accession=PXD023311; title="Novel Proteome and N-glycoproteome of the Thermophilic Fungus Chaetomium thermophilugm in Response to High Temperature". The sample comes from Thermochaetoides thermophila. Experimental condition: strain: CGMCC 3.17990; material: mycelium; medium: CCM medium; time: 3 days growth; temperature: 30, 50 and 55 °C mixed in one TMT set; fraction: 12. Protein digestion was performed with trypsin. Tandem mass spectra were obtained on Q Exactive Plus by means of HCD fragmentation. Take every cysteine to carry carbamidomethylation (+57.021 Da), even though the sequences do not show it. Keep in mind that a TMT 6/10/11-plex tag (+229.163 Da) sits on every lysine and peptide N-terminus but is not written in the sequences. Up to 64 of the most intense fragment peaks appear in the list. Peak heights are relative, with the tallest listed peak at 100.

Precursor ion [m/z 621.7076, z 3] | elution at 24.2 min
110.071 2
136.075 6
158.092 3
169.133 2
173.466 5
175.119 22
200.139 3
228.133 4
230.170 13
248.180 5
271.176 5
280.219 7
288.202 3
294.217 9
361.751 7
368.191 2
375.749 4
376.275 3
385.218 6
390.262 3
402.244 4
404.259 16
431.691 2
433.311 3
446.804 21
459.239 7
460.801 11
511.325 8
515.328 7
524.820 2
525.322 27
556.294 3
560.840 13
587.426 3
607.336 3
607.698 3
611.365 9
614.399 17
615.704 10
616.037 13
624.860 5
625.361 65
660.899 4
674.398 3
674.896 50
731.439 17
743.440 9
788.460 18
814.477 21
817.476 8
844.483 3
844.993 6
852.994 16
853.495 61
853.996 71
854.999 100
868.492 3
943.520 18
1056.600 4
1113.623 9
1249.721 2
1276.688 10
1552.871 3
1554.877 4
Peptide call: KYGIEAEVINLR
Probability correct: 99%
Competing matches: none found
Monoisotopic mass: 1862.1031 Da; Precursor mass error: -1.2 ppm; Explained intensity: 52%; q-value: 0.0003; From protein: Pyruvate dehydrogenase E1 component subunit beta, mitochondrial (CTHT_0006350, G0RYE0); Organism: Chaetomium thermophilum
Interpreted peaks:
m/z 136.075: imm(Y)
m/z 158.092: y1-NH3
m/z 175.119: y1
m/z 200.139: IN-CO internal
m/z 228.133: IN internal
m/z 230.170: whole tag
m/z 271.176: y2-NH3
m/z 288.202: y2
m/z 294.217: b1++
m/z 375.749: b2++
m/z 385.218: y3-NH3
m/z 402.244: y3
m/z 404.259: b3++
m/z 460.801: b4++
m/z 515.328: y4
m/z 525.322: b5++
m/z 560.840: b6++
m/z 587.426: b1
m/z 614.399: y5
m/z 615.704: prec-H2O+++
m/z 616.037: prec-NH3+++
m/z 625.361: b7++
m/z 674.896: b8++
m/z 731.439: b9++
m/z 743.440: y6
m/z 788.460: b10++
m/z 814.477: y7
m/z 943.520: y8
m/z 1056.600: y9
m/z 1113.623: y10
m/z 1249.721: b7
m/z 1276.688: y11